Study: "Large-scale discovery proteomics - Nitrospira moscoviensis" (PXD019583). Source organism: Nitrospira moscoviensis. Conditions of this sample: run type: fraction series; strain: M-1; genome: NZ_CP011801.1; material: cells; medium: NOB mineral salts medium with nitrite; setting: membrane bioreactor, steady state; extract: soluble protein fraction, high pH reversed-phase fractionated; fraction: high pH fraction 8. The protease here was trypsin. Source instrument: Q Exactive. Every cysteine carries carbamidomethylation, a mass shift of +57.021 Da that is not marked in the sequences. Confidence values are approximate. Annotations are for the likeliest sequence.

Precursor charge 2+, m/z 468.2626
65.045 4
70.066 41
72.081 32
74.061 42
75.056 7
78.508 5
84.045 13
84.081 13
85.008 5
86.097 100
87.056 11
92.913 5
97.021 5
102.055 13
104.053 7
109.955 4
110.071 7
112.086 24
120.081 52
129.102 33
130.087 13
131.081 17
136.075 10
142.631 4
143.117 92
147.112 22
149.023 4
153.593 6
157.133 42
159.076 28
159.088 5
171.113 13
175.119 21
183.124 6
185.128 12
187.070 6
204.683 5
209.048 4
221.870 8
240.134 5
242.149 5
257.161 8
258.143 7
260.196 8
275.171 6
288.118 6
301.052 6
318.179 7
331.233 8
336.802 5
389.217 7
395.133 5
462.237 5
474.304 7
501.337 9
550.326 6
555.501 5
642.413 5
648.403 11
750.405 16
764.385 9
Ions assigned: y1 +K (147.112), y2 +I (260.196), y3 +A (331.233), y5 +GL (501.337), y6 +F (648.403), b2 +TG (159.076), b3 +E (288.118), y1-H2O (129.102), y1-NH3 (130.087), a1 (74.061), a2 (131.081), internal GLA (242.149), internal FGL (318.179), internal FGLA (389.217), E-H2O immonium (84.045), K-NH3 immonium (84.081), L/I immonium (86.097), E immonium (102.055), F immonium (120.081)
Putative peptide: TGEFGLAIK 99%
Modifications: none
Molecular formula: C43H70N10O13
Monoisotopic mass: 934.5124 Da
Explained intensity: 45%
Bonds covered: 6 of 8
Source protein: Uncharacterized protein (NITMOv2_0909, A0A0K2G8Q7)
Species: Nitrospira moscoviensis
Measured neutral mass: 934.511 Da
Order not shown by the fragments: T1-G2, G5-L6